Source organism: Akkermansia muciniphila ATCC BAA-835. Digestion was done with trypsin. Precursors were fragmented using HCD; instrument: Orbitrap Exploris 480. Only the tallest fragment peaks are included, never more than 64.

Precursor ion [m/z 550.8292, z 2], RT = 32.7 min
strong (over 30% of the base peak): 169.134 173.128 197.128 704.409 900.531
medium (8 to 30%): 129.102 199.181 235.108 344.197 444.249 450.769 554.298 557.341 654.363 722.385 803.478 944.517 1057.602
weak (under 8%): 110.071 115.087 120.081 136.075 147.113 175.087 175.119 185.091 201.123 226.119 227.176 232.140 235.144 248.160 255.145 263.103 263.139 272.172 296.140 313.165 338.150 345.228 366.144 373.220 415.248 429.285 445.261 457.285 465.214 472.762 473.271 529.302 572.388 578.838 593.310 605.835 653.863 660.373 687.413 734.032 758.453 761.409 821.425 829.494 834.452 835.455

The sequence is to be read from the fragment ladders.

Precursor at m/z 550.8292 and 2+, hence neutral mass 1099.644 Da.

y ladder from the C-terminus, baseline water + proton = 19.018:
y1 175.119: +156.101 = R
y2 272.172: +97.053 = P
y3 373.220: +101.048 = T
y5 557.341: +184.121 = a gap consistent with A + L/I
y6 704.409: +147.068 = F
y7 803.478: +99.069 = V
y8 900.531: +97.053 = P
Step from the last y ion to MH+: 200.12 = a gap consistent with L/I + S, or T + V

These steps get as far as [200.12]PVF[184.121]TPR, leaving the gaps open.

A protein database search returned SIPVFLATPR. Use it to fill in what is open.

SI weighs 200.116, for the gap of 200.12.
LA weighs 184.121, for the gap of 184.121.
The peptide's calculated mass is 1099.639 Da.

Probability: 99%
Peak annotations:
* 175.119 = y1
* 272.172 = y2
* 373.220 = y3
* 557.341 = y5
* 704.409 = y6
* 803.478 = y7
* 900.531 = y8
* 450.769 = y8++
* 201.123 = b2
* 255.145 = y2-NH3
* 344.197 = y6-NH3++
* 173.128 = a2
* 169.134 = internal-PV-CO
* 197.128 = internal-PV
* 120.081 = immonium F